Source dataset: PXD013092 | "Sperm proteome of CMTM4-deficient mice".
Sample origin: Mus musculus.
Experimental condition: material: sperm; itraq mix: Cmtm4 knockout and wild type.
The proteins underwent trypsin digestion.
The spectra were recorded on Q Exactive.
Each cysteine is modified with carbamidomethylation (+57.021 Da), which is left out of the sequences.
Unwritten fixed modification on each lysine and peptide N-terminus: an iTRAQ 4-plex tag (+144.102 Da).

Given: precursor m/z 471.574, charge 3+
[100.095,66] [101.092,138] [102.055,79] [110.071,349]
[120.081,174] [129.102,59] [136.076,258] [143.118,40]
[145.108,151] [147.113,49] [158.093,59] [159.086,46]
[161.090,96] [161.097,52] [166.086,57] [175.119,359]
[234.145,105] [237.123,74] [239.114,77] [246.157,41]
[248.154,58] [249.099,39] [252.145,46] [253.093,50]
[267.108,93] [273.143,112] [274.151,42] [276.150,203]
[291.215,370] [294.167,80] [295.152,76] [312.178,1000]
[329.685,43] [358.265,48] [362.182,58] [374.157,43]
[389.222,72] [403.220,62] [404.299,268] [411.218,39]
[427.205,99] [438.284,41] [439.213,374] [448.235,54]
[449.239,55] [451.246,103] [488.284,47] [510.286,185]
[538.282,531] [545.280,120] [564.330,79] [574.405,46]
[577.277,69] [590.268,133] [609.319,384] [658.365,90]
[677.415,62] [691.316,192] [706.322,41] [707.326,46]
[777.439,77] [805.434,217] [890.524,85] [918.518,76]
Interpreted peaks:
mz,ion
110.071,immonium H
136.076,immonium Y
145.108,intact tag
158.093,y1-NH3
175.119,y1
248.154,a1
253.093,int(DH)
276.150,b1
294.167,y2-H2O
295.152,y2-NH3
312.178,y2
411.218,a2
427.205,y3
439.213,b2
449.239,int(ALTY)
510.286,a3
538.282,b3
590.268,y4
609.319,b4
691.316,y5
805.434,b6-H2O
Candidate sequences:
1. MYVALTYDHR - 99%
PTMs: only the fixed ones; Formula: C61[13C]3H97N16[15N]O17S; Matched intensity: 58%; Bond coverage: 9 of 9; Species: Mus musculus; Neutral mass: 1411.700 Da; Termini: one end was not made by the enzyme; Residues whose order the peaks leave open: none